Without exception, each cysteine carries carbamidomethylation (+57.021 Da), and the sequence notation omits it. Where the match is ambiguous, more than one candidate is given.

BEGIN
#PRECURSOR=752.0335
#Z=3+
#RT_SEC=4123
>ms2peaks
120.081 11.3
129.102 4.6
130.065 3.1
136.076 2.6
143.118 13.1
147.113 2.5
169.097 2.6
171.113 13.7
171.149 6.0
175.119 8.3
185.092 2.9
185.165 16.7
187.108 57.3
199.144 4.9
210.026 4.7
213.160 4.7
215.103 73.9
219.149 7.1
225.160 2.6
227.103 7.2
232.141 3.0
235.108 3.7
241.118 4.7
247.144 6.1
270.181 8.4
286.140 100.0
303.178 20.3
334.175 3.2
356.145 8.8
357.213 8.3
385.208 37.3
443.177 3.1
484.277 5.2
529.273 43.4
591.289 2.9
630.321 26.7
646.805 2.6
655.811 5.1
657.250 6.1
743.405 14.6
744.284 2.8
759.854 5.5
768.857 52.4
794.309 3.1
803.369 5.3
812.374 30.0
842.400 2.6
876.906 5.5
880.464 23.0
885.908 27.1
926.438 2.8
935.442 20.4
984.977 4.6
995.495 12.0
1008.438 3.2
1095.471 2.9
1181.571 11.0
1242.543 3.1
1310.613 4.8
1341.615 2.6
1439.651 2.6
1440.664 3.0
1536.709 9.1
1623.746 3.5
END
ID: DVAVVFSPEEWDHLTPEQR
P(correct): 0.99
PTMs: none
Theoretical neutral mass: 2253.0702 Da
Matched intensity: 91%
Backbone bonds with an ion: 16 of 18
Protein: Zinc finger protein 840 (ZNF840P, A6NDX5)
Residues: 46-64
Protein's organism: Homo sapiens
Order not fixed by the main ion series: D1-V2, P16-E17
Fragment matches:
- y_1, 175.119
- y_2, 303.178
- y_4, 529.273
- y_5, 630.321
- y_6, 743.405
- y_7, 880.464
- y_8, 995.495
- y_9, 1181.571
- y_9^2+, 591.289
- y_10, 1310.613
- y_10^2+, 655.811
- y_11, 1439.651
- y_12, 1536.709
- y_12^2+, 768.857
- y_13, 1623.746
- y_13^2+, 812.374
- y_14^2+, 885.908
- y_15^2+, 935.442
- y_16^2+, 984.977
- b_2, 215.103
- b_3, 286.140
- b_4, 385.208
- b_5, 484.277
- y_10-18^2+, 646.805
- y_12-18^2+, 759.854
- y_13-18^2+, 803.369
- y_14-18^2+, 876.906
- y_15-18^2+, 926.438
- a_2, 187.108
- a_4, 357.213
- int. VA-28, 143.118
- int. VA, 171.113
- int. VV-28, 171.149
- int. SP, 185.092
- int. VV, 199.144
- int. VF-28, 219.149
- int. PE, 227.103
- int. FS, 235.108
- int. VF, 247.144
- int. VAV, 270.181
- int. VFS, 334.175
- int. PEE, 356.145
- int. SPEE, 443.177
- int. PEEWD, 657.250
- int. PEEWDH, 794.309
- immonium F, 120.081
- y_11 iso1, 1440.664

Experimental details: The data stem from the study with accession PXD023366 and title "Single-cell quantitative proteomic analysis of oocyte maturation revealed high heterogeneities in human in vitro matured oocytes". The sample is from Homo sapiens. Conditions of this sample: material: oocyte (single cell); time: metaphase II; treatment: in vitro maturation. Protein cleavage by trypsin. How were the spectra acquired? On Q Exactive HF, using HCD.